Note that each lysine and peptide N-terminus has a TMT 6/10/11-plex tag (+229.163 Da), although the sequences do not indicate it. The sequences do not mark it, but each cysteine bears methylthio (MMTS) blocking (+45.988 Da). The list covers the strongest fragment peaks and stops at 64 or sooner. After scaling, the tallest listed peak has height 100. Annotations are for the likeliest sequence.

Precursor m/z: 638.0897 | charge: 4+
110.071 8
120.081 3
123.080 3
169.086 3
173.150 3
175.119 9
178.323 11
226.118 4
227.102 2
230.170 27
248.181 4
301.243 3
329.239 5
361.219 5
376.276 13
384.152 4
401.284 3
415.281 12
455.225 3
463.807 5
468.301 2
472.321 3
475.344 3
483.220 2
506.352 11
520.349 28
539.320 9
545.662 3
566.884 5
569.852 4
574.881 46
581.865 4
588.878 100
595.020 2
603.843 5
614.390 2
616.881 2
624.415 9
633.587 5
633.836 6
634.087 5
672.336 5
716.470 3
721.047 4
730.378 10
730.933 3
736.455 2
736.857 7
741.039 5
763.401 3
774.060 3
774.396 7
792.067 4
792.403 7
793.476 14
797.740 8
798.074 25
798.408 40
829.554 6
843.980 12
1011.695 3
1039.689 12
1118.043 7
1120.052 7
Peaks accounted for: y1+ +R at 175.12 | y3+ +VS at 361.22 | y9++ at 672.34 | y10++ +E at 736.86 | y14+++ at 741.04 | b1+ +V at 329.24 | b5++ at 539.32 | b6++ +E at 603.84 | b8+++ +AK at 545.66 | b12+++ at 730.38 | b13+++ +V at 763.40 | a1+ at 301.24 | precursor-H2O++++ at 633.59 | precursor-NH3++++ at 633.84 | immonium F at 120.08 | intact tag at 230.17 | precursor-NH3++++ isotope at 634.09
Plausible peptides:
#1 VFEKDEAKFECEVSR: very high
Precursor error: +0.9 ppm
Matched intensity: 20%
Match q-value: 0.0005
Protein match: Titin (Ttn, A2ASS6)
Organism: Mus musculus
Precursor neutral mass: 2548.330 Da
Stretches of unproven order: F2-D5, A7-K8, F9-E12

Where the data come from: Sample origin: Mus musculus. The sample: strain: C57BL/6J; material: quadriceps muscle; extract: TiO2 phosphopeptide enrichment (acetyl-lysine flow-through); sex: male; mixed groups: young, aged, aged + Corylin, pooled reference. The digestion used trypsin. Spectra were acquired on Orbitrap Fusion Lumos.